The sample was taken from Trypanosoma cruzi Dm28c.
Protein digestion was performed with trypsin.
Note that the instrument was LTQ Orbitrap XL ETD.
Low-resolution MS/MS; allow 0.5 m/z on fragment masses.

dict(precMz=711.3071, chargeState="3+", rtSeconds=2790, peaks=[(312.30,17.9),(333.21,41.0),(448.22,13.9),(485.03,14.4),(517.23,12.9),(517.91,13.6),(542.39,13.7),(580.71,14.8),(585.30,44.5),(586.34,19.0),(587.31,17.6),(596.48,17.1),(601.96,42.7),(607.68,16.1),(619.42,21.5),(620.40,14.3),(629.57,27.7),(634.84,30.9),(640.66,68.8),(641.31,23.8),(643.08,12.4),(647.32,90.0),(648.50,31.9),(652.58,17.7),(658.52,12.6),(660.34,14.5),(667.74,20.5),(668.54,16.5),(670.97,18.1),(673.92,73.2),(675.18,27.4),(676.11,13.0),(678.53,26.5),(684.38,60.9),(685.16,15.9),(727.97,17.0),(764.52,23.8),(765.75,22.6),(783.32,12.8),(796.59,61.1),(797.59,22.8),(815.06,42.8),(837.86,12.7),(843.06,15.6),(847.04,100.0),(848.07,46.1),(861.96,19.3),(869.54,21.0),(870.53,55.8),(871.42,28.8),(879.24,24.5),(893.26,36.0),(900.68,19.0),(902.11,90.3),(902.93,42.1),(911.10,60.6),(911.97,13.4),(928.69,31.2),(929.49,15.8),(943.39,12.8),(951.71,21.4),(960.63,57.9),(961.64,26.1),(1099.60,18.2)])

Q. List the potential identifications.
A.
* (+42.01)-AVVQTHC(+57.02)FNWM(+15.99)DHDGTR (secure, 99%)

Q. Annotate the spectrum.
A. 312.30 -> b3, 333.21 -> y3, 448.22 -> y4, 517.23 -> y8^2+, 585.30 -> y5, 586.34 -> y5 iso1, 640.66 -> y15^3+, 660.34 -> b6-18, 673.92 -> y16^3+, 678.53 -> b6, 727.97 -> y11^2+, 796.59 -> y12^2+, 843.06 -> b13^2+, 847.04 -> y13^2+, 900.68 -> b14^2+, 911.10 -> y14^2+, 928.69 -> b15^2+, 960.63 -> y15^2+, 1099.60 -> b9

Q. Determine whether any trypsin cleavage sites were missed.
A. The peptide contains none.

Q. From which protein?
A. Uncharacterized protein (TCDM_05339, V5AZ24), residues 2 to 18.

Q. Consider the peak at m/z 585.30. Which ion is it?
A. Peak m/z 585.30 -> y5: the last 5 residues (HDGTR), charge 1+.